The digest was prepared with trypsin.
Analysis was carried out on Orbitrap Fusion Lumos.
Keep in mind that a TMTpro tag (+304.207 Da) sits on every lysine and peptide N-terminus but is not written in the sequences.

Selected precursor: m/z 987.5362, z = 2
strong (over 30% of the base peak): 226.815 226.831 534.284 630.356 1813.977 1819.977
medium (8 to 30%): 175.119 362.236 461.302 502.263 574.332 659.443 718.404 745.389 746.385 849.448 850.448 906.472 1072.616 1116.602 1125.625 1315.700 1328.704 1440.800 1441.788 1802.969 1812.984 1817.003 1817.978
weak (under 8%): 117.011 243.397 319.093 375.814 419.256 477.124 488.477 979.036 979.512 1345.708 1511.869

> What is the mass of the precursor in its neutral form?
1973.058 Da, where the mass equals 2 times (m/z − 1.00728).

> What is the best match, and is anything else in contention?
NDIAMGPLIN[+0.9840]AAALER
P(correct): 0.99

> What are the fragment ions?
630.356 [y6] | 534.284 [b2] | 175.119 [y1] | 906.472 [b6] | 718.404 [b4] | 745.389 [y7] | 1125.625 [y11] | 1116.602 [b8] | 849.448 [b5] | 419.256 [b1]